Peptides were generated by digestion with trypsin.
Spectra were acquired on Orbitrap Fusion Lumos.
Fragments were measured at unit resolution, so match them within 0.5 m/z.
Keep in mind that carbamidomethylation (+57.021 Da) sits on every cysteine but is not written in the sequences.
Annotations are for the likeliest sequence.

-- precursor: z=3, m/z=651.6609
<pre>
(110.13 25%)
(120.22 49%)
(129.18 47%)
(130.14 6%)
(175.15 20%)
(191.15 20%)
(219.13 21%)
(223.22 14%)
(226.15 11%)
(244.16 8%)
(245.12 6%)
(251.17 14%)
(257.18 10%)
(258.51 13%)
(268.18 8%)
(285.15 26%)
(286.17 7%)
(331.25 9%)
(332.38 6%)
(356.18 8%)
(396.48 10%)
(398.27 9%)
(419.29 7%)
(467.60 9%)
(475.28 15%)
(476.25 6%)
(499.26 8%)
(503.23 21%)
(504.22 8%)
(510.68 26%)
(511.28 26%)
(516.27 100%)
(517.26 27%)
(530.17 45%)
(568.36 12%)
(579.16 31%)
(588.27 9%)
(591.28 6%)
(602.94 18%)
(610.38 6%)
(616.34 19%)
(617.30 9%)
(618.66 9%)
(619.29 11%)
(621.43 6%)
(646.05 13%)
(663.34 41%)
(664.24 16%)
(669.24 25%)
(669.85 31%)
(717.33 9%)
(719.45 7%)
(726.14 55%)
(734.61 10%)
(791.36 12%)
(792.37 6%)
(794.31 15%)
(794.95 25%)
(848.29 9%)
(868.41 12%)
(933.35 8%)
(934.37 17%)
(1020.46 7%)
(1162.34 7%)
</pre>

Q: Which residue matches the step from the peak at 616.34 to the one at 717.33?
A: Delta = 100.99; match: threonine (T) (residue mass 101.05).

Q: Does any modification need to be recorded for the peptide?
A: Nope.

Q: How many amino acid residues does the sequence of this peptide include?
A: The peptide is 17 residues long.

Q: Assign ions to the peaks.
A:
- 175.15: y1 +R
- 419.29: y3 +LM
- 516.27: y4 +P
- 663.34: y5 +F
- 791.36: y6 +K
- 396.48: y6²⁺
- 1020.46: y9 +GGD
- 510.68: y9²⁺
- 568.36: y10²⁺ +D
- 619.29: y11²⁺ +T
- 669.24: y12²⁺ +T
- 726.14: y13²⁺ +I
- 794.31: y14²⁺ +H
- 530.17: y14³⁺
- 868.41: y15²⁺ +F
- 579.16: y15³⁺
- 602.94: y16³⁺ +A
- 219.13: b2 +FA
- 503.23: b4 +FH
- 616.34: b5 +I
- 717.33: b6 +T
- 933.35: b8 +TD
- 467.60: b8²⁺
- 719.45: b13²⁺
- 499.26: y4-NH3
- 191.15: a2
- 475.28: a4
- 110.13: imm. H
- 120.22: imm. F
- 504.22: b4 M+1
- 517.26: y4 M+1
- 617.30: b5 M+1
- 664.24: y5 M+1
- 792.37: y6 M+1

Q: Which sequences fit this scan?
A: {"FAFHITTDGGDKFPLMR": 0.99}

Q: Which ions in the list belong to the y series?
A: y1, y3, y4, y5, y6, y9, y10, y11, y12, y13, y14, y15 and y16.

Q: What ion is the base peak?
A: The ion y4 accounts for m/z 516.27: the last 4 residues (PLMR), charge 1+.